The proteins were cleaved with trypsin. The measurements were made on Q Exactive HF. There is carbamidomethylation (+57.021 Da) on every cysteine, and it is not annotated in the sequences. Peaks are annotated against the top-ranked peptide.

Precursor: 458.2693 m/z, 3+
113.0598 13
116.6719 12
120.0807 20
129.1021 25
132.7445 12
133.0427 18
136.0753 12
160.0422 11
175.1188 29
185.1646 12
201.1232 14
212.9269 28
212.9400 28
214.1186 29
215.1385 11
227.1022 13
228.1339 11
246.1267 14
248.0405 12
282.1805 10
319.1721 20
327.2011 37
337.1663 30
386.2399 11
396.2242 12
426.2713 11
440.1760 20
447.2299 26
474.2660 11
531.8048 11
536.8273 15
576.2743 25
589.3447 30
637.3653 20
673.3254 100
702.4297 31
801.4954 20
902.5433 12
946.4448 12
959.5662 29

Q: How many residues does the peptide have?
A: Peptide length = 13 residues.

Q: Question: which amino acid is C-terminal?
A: K, lysine.

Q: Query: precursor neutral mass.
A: 1371.786 Da; that is (m/z − 1.00728) times 3.

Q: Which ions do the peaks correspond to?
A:
ion	m/z
y4	589.3447
y5	702.4297
y6	801.4954
y7	902.5433
y8	959.5662
y9^2	536.8273
y12^2	637.3653
b3	214.1186
y3-NH3	386.2399
b5-H2O	396.2242
a2	129.1021

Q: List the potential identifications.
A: VGGSLGTVIWQKK 99%

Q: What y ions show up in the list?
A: y4, y5, y6, y7, y8, y9 and y12.